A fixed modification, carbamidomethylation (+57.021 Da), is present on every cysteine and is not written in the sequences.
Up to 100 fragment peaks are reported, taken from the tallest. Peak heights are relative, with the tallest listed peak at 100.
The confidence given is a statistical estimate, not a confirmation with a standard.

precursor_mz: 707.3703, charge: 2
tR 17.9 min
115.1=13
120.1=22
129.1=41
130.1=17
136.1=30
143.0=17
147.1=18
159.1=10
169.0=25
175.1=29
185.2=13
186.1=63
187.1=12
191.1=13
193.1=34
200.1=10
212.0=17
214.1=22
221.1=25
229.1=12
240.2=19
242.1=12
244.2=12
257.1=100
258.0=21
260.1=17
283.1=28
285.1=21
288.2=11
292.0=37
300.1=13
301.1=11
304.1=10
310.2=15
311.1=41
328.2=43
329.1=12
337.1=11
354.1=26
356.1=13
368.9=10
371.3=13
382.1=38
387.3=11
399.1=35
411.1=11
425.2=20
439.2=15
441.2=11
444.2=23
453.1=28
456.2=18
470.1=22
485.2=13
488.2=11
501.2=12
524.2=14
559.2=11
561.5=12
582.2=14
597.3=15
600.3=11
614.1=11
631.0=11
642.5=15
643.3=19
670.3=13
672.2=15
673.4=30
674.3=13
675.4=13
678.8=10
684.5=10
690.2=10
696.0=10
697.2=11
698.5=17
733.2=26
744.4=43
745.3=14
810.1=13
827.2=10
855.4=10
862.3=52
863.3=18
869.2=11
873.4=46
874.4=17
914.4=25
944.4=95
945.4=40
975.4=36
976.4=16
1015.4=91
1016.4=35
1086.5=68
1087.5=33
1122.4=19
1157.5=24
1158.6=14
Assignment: ANAAAAAEANDALLK
Conf.: 99%
PTMs: none | Elemental formula: C59H100N18O22 | Calculated monoisotopic mass: 1412.7260 Da | Share of listed intensity explained: 52% | Bonds covered: 12 of 14 | Species: Drosophila melanogaster
What each peak is:
129.1 → y1-18
147.1 → y1
169.0 → b2-17
186.1 → b2
229.1 → a3
242.1 → y2-18
257.1 → b3
260.1 → y2
300.1 → a4
311.1 → b4-17
328.2 → b4
382.1 → b5-17
399.1 → b5
444.2 → y4
453.1 → b6-17
470.1 → b6
524.2 → b7-17
559.2 → y5
670.3 → b8
673.4 → y6
674.3 → y6 13C
698.5 → parent-18(2+)
744.4 → y7
745.3 → y7 13C
855.4 → b10
873.4 → y8
874.4 → y8 13C
944.4 → y9
945.4 → y9 13C
1015.4 → y10
1016.4 → y10 13C
1086.5 → y11
1087.5 → y11 13C
1157.5 → y12
1158.6 → y12 13C

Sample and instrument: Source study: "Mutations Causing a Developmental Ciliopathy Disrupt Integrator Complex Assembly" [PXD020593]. The study's record names Drosophila melanogaster and Homo sapiens. Peptides were produced with trypsin as the protease. Spectra from Orbitrap Fusion. Fragments were measured at unit resolution, so match them within 0.5 m/z.